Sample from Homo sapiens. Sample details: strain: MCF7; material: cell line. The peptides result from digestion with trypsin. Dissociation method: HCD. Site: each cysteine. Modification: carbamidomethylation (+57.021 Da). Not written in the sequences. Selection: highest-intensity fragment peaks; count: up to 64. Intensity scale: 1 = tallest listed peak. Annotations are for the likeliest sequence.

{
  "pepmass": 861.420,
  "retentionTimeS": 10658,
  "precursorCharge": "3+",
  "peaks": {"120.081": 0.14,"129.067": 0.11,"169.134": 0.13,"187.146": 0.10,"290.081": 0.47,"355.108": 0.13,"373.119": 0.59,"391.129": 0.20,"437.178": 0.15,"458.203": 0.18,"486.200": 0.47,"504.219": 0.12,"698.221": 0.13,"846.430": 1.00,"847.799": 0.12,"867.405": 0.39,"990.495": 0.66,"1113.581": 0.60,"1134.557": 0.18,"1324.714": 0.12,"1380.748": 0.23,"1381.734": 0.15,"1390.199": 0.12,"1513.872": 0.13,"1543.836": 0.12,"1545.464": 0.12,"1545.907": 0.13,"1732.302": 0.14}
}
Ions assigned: 290.081 = b2; 373.119 = b3-H2O; 391.129 = b3; 437.178 = int(PSN(deam)H); 486.200 = b4-H2O; 846.430 = y7; 990.495 = y18²⁺; 1113.581 = y10; 1380.748 = y13
Proposed peptide: ECTIVPSN(deam)HYGPIPGIPVGTMWR, strong, 90%
Calculated mass: 2581.2458 Da; Intensity explained: 61%; Cleavages seen: 6 of 22; From protein: E3 ubiquitin-protein ligase UHRF1 (UHRF1, Q96T88); Position in protein: 409-431; Taxon: Homo sapiens; Observed mass: 2581.238 Da; Residues whose order the peaks leave open: E1-C2, I4-V5, P6-Y10, G11-I13, P14-I16, P17-R23